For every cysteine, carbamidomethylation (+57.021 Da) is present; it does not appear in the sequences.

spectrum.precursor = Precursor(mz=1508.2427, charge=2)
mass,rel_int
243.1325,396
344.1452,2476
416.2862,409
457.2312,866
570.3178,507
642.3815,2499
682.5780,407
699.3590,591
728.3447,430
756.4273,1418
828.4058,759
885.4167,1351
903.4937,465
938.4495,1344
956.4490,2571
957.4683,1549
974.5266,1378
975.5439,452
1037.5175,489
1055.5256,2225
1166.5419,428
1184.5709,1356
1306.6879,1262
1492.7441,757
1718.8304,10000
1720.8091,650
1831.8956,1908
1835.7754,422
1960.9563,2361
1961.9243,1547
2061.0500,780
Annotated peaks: 416.29 is y(4) | 642.38 is y(6) +PE | 756.43 is y(7) +N | 903.49 is y(8) +F | 974.53 is y(9) +A | 1306.69 is y(12) +FNA | 1492.74 is y(14) +GE | 1718.83 is y(16) +PE | 1831.90 is y(17) +L | 1960.96 is y(18) +E | 344.15 is b(3) +DDL | 457.23 is b(4) +L | 570.32 is b(5) +L | 699.36 is b(6) +E | 828.41 is b(7) +E | 885.42 is b(8) +G | 956.45 is b(9) +A | 1055.53 is b(10) +V | 1184.57 is b(11) +E | 938.45 is b(9)-H2O | 1037.52 is b(10)-H2O | 1166.54 is b(11)-H2O | 243.13 is int. LE
Plausible peptides:
1. DDLLLEEGAVELPEGEFNAAFNPEAVVK	99%
Molecular formula: C135H207N31O47
Calculated mass: 3014.4761 Da
Precursor error: -1.7 ppm
Protein's organism: Escherichia coli
Order taken from the database: D1-L3, P13-E14, G15-E16, F17-A19, P23-E24, A25-K28

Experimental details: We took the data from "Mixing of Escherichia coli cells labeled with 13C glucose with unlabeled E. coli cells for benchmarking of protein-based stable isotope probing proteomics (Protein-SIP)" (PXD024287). Derived from Escherichia coli. Conditions of this sample: strain: K-12; material: cell pellet; medium: M9 minimal medium with glucose. The peptides come from proteins digested with trypsin. Which instrument and fragmentation? Q Exactive Plus and HCD.